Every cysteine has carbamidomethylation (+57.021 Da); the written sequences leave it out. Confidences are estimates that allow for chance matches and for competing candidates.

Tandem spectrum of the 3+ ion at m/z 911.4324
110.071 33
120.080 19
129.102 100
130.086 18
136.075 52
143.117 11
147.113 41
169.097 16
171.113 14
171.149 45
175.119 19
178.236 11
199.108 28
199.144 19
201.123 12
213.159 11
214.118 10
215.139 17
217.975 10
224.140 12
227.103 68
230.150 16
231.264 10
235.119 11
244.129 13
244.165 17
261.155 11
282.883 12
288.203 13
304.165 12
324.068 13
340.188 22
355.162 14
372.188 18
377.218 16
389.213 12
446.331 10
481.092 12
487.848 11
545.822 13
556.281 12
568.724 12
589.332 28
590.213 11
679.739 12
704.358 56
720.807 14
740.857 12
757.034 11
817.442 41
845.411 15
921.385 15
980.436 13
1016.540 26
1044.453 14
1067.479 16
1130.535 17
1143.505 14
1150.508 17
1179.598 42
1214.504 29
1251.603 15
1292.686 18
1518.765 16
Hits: {"TKFPSM[Oxidation]EETM[Oxidation]PEIYAQLNSIQDK": 0.90}
Mods: oxidation on M6 and oxidation on M10 | Calculated monoisotopic mass: 2731.2721 Da | Precursor error: +1.2 ppm | Observed mass: 2731.275 Da | Residues whose order the peaks leave open: T1-K2, P4-T9, P11-E12, A15-Q16, N18-D22
Fragment assignments: 120.080 = imm. F, 129.102 = y1-H2O, 130.086 = y1-NH3, 136.075 = imm. Y, 147.113 = y1, 230.150 = b2, 244.129 = y2-H2O, 340.188 = int. PEI, 372.188 = y3-H2O, 377.218 = b3, 590.213 = int. PSM[Oxidation]EE, 704.358 = y6, 720.807 = b12 2+, 817.442 = y7, 1016.540 = y9, 1067.479 = b9, 1150.508 = b10-CH4SO, 1179.598 = y10, 1214.504 = b10, 1292.686 = y11, 1518.765 = y13

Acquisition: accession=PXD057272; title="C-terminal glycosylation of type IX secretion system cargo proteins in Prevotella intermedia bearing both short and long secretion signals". The sample comes from Prevotella intermedia ATCC 25611 = DSM 20706. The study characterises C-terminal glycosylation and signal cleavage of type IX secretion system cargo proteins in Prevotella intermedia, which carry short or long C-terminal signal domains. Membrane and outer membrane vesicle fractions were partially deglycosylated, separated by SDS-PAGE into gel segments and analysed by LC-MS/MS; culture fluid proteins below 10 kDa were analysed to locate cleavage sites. Cleavage enzyme: trypsin. Which instrument? Orbitrap Fusion Lumos.